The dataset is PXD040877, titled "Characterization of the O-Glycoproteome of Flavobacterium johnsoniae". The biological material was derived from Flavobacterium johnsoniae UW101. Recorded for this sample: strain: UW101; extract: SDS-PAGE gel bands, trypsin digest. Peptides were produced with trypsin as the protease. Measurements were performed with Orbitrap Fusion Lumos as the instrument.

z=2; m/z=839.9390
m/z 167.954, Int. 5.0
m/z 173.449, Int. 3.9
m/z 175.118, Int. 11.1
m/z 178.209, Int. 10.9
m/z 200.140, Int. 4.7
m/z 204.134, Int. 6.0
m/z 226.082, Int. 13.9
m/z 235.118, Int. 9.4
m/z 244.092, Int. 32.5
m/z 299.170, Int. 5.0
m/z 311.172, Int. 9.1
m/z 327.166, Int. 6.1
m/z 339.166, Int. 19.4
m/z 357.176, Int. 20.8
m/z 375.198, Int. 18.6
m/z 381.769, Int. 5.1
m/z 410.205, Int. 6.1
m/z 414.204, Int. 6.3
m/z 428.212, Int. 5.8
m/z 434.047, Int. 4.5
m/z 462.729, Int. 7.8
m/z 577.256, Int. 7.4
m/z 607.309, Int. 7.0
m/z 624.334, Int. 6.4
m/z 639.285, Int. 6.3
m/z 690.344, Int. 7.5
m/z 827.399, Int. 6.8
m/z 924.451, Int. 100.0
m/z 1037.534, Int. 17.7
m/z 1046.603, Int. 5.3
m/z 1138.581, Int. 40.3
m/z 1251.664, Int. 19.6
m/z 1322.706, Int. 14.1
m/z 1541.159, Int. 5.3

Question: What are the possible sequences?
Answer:
#1 ENLALTLPHLSDAER - 0.99

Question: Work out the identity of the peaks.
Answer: 175.118 = y1, 375.198 = y3, 577.256 = y5, 690.344 = y6, 827.399 = y7, 414.204 = y7++, 924.451 = y8, 462.729 = y8++, 1037.534 = y9, 1138.581 = y10, 1251.664 = y11, 1322.706 = y12, 244.092 = b2, 357.176 = b3, 428.212 = b4, 226.082 = b2-H2O, 339.166 = b3-H2O, 410.205 = b4-H2O, 624.334 = b6-H2O, 235.118 = internal PH, 299.170 = internal NLA

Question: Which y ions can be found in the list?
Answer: y1, y3, y5, y6, y7, y8, y9, y10, y11 and y12.

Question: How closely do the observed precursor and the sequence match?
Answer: Theoretical m/z 839.9416; mass error -3.1 ppm.

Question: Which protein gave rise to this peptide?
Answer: Lipid A biosynthesis acyltransferase (Fjoh_4503, A5FBC6), residues 48 to 62.

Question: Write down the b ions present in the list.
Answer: b2, b3 and b4.